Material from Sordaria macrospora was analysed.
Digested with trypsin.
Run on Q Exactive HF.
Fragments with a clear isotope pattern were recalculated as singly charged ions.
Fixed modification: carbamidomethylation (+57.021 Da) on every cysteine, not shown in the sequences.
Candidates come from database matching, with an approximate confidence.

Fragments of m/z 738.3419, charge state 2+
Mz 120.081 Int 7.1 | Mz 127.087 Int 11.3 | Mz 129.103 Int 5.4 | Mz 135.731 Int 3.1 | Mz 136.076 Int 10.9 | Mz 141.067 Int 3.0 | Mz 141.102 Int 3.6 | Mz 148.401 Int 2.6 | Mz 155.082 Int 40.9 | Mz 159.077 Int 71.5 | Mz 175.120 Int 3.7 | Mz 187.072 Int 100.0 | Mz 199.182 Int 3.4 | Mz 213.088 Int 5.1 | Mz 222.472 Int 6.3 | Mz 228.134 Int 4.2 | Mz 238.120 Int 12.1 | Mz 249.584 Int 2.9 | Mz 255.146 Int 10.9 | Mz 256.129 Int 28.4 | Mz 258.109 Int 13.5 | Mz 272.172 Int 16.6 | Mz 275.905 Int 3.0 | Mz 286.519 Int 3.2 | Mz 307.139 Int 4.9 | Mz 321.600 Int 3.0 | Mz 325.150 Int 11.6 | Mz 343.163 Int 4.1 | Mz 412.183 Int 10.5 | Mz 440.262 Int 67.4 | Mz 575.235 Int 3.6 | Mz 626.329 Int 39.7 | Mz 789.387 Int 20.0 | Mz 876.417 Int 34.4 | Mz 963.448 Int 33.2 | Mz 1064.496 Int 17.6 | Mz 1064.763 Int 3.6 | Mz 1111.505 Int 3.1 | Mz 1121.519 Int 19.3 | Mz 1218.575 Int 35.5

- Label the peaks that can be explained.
  y(1) +R = 175.120, y(2) +P = 272.172, y(4) +PA = 440.262, y(6) +GE = 626.329, y(7) +Y = 789.387, y(8) +S = 876.417, y(9) +S = 963.448, y(10) +T = 1064.496, y(11) +G = 1121.519, y(12) +P = 1218.575, b(2) +DA = 187.072, b(3) +A = 258.109, b(5) +PG = 412.183, y(2)-NH3 = 255.146, a(2) = 159.077, int(PG-CO) = 127.087, int(PG) = 155.082, int(PGT-H2O) = 238.120, int(PGT) = 256.129, int(PGTS) = 343.163, imm Y = 136.076

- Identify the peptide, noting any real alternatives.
  - DAAPGTSSYGEPAPR - 0.99

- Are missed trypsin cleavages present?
  No site was missed.